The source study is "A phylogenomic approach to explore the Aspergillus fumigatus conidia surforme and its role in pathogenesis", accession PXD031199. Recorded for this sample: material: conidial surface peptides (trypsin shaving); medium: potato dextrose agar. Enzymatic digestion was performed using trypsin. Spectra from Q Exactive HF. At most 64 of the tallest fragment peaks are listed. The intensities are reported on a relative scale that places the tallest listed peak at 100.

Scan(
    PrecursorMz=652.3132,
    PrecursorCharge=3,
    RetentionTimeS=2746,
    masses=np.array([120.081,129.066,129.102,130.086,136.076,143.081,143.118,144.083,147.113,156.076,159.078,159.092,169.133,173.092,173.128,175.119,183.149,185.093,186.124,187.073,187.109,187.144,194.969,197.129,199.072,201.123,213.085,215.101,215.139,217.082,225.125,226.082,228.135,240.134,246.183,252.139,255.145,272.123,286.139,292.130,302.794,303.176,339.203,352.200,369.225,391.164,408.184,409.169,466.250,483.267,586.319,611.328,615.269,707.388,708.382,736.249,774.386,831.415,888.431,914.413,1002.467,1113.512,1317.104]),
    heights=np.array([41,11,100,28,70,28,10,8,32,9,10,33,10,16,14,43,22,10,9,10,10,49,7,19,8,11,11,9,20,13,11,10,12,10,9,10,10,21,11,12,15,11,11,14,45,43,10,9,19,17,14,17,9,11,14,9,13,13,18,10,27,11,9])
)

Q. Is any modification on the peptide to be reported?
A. No, nothing to report.

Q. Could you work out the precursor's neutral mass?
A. 1953.918 Da, calculated as (m/z − 1.00728) × 3.

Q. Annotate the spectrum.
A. [(136.076, "Imm-Y"), (143.081, "b2+"), (144.083, "b2+ 13C"), (175.119, "y1+"), (255.145, "y2-NH3+"), (272.123, "b3+"), (339.203, "int. PLQ"), (352.200, "y3-NH3+"), (369.225, "y3+"), (483.267, "y4+"), (611.328, "y5+"), (615.269, "b6+"), (774.386, "y6+"), (831.415, "y7+"), (888.431, "y8+"), (1002.467, "y9+"), (1113.512, "y10-NH3+")]

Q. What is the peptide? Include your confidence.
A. {"AAEIDDPLQNGGYQNPPR": "99%"}

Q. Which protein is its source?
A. Uncharacterized protein C11E3.02c (IFM46972_08576, A0A8H3PG22, Aspergillus udagawae), residues 122 to 139; it is shared, with other genes numbering 4.

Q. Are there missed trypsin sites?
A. Count: 0.

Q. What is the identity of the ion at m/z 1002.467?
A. The ion observed at m/z 1002.467 is y9+. It represents the last 9 residues (NGGYQNPPR), charge 1+.

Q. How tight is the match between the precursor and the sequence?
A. Referenced to the computed m/z of 652.3133, the error is -0.2 ppm.